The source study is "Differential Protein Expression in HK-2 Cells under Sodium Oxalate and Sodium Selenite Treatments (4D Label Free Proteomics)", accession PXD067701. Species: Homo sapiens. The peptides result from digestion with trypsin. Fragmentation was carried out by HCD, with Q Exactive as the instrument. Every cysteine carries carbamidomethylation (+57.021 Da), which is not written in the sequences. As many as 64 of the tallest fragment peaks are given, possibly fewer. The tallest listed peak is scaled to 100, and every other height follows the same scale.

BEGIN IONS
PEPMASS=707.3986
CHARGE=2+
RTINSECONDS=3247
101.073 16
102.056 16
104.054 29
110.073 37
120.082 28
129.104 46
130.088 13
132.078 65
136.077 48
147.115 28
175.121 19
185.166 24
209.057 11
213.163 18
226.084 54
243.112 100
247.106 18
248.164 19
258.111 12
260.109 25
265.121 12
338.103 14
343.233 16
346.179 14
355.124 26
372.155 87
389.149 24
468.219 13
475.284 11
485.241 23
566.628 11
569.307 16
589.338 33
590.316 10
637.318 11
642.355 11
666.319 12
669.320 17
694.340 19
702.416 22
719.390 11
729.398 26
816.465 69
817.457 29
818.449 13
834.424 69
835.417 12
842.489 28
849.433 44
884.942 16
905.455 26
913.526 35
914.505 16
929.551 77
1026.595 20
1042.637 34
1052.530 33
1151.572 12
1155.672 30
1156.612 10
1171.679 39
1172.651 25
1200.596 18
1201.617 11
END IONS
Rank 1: NQELAQLELISR [0.70]
Neutral mass: 1412.783 Da
Peak annotations:
imm(Q): 101.073
imm(E): 102.056
y1: 175.121
b2-NH3: 226.084
b2: 243.112
b3: 372.155
b4-NH3: 468.219
b4: 485.241
y8: 929.551
y9: 1042.637
y10: 1171.679